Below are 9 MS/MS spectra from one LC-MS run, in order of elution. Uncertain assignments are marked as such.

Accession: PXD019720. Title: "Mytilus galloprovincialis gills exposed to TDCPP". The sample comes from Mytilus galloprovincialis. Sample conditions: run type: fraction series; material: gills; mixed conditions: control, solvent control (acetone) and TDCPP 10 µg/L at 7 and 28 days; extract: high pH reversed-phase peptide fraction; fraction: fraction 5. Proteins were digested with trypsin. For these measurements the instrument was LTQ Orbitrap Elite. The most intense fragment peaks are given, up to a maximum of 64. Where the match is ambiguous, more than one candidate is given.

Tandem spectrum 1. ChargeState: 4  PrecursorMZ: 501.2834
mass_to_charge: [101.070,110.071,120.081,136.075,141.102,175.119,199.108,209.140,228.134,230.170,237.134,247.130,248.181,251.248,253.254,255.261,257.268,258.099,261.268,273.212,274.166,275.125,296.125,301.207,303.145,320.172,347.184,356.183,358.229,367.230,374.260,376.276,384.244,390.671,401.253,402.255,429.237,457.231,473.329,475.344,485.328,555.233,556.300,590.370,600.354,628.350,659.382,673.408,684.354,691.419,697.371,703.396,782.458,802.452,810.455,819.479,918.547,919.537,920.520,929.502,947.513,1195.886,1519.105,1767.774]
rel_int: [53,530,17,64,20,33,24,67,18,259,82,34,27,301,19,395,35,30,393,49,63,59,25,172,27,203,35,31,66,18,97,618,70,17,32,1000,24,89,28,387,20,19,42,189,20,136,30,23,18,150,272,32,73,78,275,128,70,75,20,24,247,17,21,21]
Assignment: [+229.1629]-ATPES[-18.0106]LHHVQTDVK[+229.1629]
Probability: 90%
Close rivals: none
Calculated monoisotopic mass: 2001.1049 Da; Precursor error: -0.2 ppm; Intensity explained: 73%; Measured neutral mass: 2001.104 Da
Ions assigned:
- Imm-Q, 101.070
- Imm-H, 110.071
- int. TP, 199.108
- int. HV-CO, 209.140
- int. VQ, 228.134
- intact tag, 230.170
- int. HV, 237.134
- int. HH-CO, 247.130
- a1, 273.212
- int. HH, 275.125
- int. PES[-18.0106], 296.125
- b1, 301.207
- int. S[-18.0106]LH, 320.172
- a2, 374.260
- y1, 376.276
- b2-H2O, 384.244
- b2, 402.255
- int. S[-18.0106]LHH, 457.231
- y2, 475.344
- y3, 590.370
- a4, 600.354
- b4, 628.350
- y4-H2O, 673.408
- y4, 691.419
- b5, 697.371
- a6, 782.458
- y5-NH3, 802.452
- b6, 810.455
- y5, 819.479
- y6, 918.547
- b7-H2O, 929.502
- b7, 947.513

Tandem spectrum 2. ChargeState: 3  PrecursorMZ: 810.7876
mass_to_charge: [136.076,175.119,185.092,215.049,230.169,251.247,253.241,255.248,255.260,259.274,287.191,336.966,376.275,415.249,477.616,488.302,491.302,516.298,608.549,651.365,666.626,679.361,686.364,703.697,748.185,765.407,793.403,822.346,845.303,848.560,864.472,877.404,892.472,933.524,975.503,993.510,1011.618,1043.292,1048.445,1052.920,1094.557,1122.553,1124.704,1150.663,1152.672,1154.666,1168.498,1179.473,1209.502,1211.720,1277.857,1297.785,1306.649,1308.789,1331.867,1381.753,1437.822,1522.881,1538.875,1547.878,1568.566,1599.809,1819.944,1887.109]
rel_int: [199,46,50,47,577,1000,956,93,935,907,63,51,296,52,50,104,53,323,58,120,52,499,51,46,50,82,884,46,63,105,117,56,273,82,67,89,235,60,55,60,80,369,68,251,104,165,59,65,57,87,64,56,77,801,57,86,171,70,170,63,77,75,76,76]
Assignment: [+229.1629]-GAGTYNVTEPSIYK[+229.1629]DK[+229.1629]
Probability: 99%
Close rivals: none
Calculated monoisotopic mass: 2429.3411 Da; Precursor error: -0.0 ppm; Intensity explained: 49%; Organism: Mytilus galloprovincialis; Measured neutral mass: 2429.341 Da; Specificity: one end was not made by the enzyme
Ions assigned:
- Imm-Y, 136.076
- int. PS, 185.092
- intact tag, 230.169
- b1, 287.191
- y1, 376.275
- b3, 415.249
- a4, 488.302
- y2, 491.302
- b4, 516.298
- a5, 651.365
- b5, 679.361
- a6, 765.407
- b6, 793.403
- y3, 848.560
- a7, 864.472
- b7, 892.472
- int. PSIYK[+229.1629]D, 933.524
- b8-H2O, 975.503
- b8, 993.510
- y4, 1011.618
- b9, 1122.553
- y5, 1124.704
- b11, 1306.649
- y7, 1308.789
- y8, 1437.822
- y9, 1538.875

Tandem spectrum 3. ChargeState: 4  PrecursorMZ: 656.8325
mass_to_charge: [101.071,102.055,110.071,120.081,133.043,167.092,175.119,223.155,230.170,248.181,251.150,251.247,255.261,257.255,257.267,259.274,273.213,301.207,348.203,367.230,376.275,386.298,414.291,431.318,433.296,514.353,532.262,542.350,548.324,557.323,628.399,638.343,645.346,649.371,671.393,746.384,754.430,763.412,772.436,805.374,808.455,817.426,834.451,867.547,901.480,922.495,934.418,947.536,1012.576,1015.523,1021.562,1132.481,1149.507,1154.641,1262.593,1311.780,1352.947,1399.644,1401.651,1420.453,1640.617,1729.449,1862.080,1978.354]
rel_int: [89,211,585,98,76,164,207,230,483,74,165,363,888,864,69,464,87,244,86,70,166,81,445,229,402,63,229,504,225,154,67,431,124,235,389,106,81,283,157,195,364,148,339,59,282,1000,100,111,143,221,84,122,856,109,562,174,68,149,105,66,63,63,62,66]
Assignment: [+229.1629]-ALQETENPLHISQEC[+57.0215]LYH[+57.0215]R
Probability: 75%
Close rivals: none
Measured neutral mass: 2623.301 Da
Ions assigned:
- Imm-Q, 101.071
- Imm-E, 102.055
- Imm-H, 110.071
- Imm-C(cam), 133.043
- y1, 175.119
- intact tag, 230.170
- a1, 273.213
- b1, 301.207
- int. PLH, 348.203
- a2, 386.298
- b2, 414.291
- a3, 514.353
- y3, 532.262
- b3, 542.350
- y4, 645.346
- b4, 671.393
- b5-H2O, 754.430
- b5, 772.436
- y5, 805.374
- b6, 901.480
- y6, 934.418
- b7, 1015.523
- y8-NH3, 1132.481
- y8, 1149.507
- y9, 1262.593
- y10, 1399.644

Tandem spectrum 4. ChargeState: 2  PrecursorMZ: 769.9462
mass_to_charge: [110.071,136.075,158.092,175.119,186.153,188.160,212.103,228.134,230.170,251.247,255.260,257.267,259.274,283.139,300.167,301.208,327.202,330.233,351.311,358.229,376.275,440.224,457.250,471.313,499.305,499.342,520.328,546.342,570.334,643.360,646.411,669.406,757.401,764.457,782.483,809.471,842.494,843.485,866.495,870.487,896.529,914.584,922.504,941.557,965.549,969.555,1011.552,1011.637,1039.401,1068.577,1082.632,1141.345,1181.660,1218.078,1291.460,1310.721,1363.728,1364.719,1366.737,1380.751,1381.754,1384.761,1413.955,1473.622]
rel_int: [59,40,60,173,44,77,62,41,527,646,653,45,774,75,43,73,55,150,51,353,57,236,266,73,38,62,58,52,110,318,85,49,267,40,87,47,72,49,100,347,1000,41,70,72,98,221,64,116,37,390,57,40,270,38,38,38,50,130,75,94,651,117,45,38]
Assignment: [+229.1629]-QIGN[+0.9840]NLVIPGGAR
Probability: 99%
Close rivals: none
Calculated monoisotopic mass: 1537.8779 Da; Precursor error: -0.1 ppm; Intensity explained: 53%; Measured neutral mass: 1537.878 Da
Ions assigned:
- y1-NH3, 158.092
- y1, 175.119
- int. PGG, 212.103
- int. NL, 228.134
- intact tag, 230.170
- int. PGGA, 283.139
- int. NLV, 327.202
- a1, 330.233
- b1, 358.229
- y5-NH3, 440.224
- y5, 457.250
- b2, 471.313
- y6, 570.334
- b4, 643.360
- y7, 669.406
- b5, 757.401
- y8, 782.483
- a6, 842.494
- b6, 870.487
- y9, 896.529
- a7, 941.557
- b7, 969.555
- y10, 1011.552
- y11, 1068.577
- b8, 1082.632
- y12, 1181.660

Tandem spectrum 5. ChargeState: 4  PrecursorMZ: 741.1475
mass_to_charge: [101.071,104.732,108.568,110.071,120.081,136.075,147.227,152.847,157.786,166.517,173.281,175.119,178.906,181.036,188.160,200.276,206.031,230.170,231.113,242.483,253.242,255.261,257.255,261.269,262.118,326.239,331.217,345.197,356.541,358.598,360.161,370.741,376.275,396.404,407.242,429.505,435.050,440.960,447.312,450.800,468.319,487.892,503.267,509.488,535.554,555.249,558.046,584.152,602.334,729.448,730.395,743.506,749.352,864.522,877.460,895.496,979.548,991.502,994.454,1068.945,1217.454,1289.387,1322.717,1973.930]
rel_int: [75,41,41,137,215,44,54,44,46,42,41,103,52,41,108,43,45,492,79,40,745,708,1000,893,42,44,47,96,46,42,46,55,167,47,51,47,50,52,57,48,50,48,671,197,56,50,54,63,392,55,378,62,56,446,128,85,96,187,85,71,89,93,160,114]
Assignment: [+229.1629]-TGDVQFNLQDYDK[+229.1629]N[+0.9840]GAGFK[+229.1629]R
Probability: 85%
Close rivals: none
Calculated monoisotopic mass: 2960.5601 Da; Precursor error: +0.3 ppm; Intensity explained: 34%; Organism: Mytilus galloprovincialis; Measured neutral mass: 2960.561 Da
Ions assigned:
- Imm-Q, 101.071
- Imm-F, 120.081
- Imm-Y, 136.075
- y1, 175.119
- intact tag, 230.170
- b1, 331.217
- b3, 503.267
- b4, 602.334
- b5, 730.395
- y6, 864.522
- b6, 877.460
- y7, 979.548
- b7, 991.502

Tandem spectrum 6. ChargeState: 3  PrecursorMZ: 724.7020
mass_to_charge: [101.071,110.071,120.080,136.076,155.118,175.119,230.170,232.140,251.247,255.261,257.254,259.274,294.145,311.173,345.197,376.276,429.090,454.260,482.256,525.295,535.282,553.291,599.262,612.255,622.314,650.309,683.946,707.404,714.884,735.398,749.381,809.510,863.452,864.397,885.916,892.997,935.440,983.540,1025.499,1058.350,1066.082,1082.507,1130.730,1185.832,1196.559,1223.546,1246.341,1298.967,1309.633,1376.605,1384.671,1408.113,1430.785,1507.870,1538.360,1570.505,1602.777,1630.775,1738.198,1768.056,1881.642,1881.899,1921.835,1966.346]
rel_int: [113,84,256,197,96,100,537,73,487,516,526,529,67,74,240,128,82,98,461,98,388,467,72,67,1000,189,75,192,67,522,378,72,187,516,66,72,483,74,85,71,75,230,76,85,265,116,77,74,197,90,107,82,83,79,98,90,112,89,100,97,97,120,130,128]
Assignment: [+229.1629]-DHAS[-18.0106]IQINFADVDTTTGR
Probability: 90%
Close rivals: none
Calculated monoisotopic mass: 2171.0810 Da; Precursor error: +1.5 ppm; Intensity explained: 58%; Organism: Mytilus galloprovincialis; Measured neutral mass: 2171.084 Da
Ions assigned:
- Imm-Q, 101.071
- Imm-H, 110.071
- Imm-F, 120.080
- y1, 175.119
- intact tag, 230.170
- y2, 232.140
- int. S[-18.0106]IQ, 311.173
- b1, 345.197
- a2, 454.260
- b2, 482.256
- a3, 525.295
- y5, 535.282
- b3, 553.291
- b4, 622.314
- y6, 650.309
- a5, 707.404
- b5, 735.398
- y7, 749.381
- b6, 863.452
- y8, 864.397
- y9, 935.440
- y10, 1082.507
- y11, 1196.559
- y12, 1309.633
- y15-NH3, 1602.777

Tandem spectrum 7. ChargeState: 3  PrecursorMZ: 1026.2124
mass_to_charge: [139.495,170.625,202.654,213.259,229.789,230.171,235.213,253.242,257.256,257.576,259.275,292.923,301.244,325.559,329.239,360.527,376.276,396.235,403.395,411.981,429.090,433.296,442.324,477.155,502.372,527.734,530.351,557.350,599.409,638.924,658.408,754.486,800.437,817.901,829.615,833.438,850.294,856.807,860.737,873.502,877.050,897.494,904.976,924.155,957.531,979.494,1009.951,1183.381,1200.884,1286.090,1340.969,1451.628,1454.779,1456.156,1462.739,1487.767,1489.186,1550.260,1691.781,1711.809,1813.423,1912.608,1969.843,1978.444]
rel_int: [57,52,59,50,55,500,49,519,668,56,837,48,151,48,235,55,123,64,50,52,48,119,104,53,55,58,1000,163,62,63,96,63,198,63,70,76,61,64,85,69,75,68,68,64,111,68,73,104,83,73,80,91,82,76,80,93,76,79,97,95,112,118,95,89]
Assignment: [+229.1629]-VIN[+0.9840]GADK[+229.1629]YSYTFTAENNAQPGK[+229.1629]
Probability: 80%
Close rivals: none
Measured neutral mass: 3075.615 Da
Ions assigned:
- intact tag, 230.171
- a1, 301.244
- b1, 329.239
- y1, 376.276
- y2, 433.296
- b2, 442.324
- y3, 530.351
- b3, 557.350
- y4, 658.408
- b6, 800.437
- y7, 957.531

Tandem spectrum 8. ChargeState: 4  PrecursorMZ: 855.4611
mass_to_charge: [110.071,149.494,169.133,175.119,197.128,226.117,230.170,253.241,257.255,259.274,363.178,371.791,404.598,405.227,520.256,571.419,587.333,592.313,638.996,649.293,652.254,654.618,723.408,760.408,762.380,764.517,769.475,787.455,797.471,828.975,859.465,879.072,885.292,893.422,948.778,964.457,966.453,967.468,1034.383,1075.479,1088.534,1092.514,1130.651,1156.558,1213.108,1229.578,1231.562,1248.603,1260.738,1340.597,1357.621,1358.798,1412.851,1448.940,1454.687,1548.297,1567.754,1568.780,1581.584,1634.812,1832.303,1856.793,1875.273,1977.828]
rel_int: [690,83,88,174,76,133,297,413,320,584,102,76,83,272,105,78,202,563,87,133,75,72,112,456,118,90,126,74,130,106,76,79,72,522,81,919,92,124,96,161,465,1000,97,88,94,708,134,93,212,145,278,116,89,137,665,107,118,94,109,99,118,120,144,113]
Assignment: [+229.1629]-SSSTPAVGGDK[+229.1629]PLPVLPQHQAMIEDMVR
Probability: 99%
Close rivals: none
Calculated monoisotopic mass: 3417.8154 Da; Precursor error: -0.0 ppm; Intensity explained: 64%; Measured neutral mass: 3417.815 Da; Specificity: one end was not made by the enzyme
Ions assigned:
- Imm-H, 110.071
- int. PV-CO, 169.133
- y1, 175.119
- int. PV, 197.128
- int. PQ, 226.117
- intact tag, 230.170
- int. PQH, 363.178
- y3, 405.227
- y4, 520.256
- int. GGDK[+229.1629], 587.333
- b4, 592.313
- y5, 649.293
- b11²⁺, 723.408
- b6, 760.408
- y6, 762.380
- b7, 859.465
- y7, 893.422
- y8, 964.457
- y9-NH3, 1075.479
- b10, 1088.534
- y9, 1092.514
- y10, 1229.578
- y11-NH3, 1340.597
- y11, 1357.621
- y12, 1454.687
- y13, 1567.754

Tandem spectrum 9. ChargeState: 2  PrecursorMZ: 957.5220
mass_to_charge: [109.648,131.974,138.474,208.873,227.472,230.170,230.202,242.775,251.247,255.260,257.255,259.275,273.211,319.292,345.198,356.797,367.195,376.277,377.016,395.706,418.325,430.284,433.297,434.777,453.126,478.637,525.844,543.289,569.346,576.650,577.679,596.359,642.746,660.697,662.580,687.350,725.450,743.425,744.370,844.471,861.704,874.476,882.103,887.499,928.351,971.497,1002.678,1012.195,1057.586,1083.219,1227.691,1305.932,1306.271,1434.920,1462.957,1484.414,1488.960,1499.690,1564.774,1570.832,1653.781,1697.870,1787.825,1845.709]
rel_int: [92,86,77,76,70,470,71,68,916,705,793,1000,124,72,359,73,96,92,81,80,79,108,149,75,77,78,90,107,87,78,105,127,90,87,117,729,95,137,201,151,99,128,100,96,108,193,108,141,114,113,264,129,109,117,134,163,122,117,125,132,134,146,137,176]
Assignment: [+229.1629]-DLNN[+0.9840]GINVTFYGK[+229.1629]
Probability: 95%
Close rivals: none
Calculated monoisotopic mass: 1913.0300 Da; Precursor error: -0.3 ppm; Intensity explained: 27%; Organism: Mytilus galloprovincialis; Measured neutral mass: 1913.029 Da
Ions assigned:
- intact tag, 230.170
- b1, 345.198
- y1, 376.277
- a2, 430.284
- y2, 433.297
- y3, 596.359
- b4, 687.350
- y4, 743.425
- b5, 744.370
- y5, 844.471
- b7, 971.497
- y7, 1057.586
- y9, 1227.691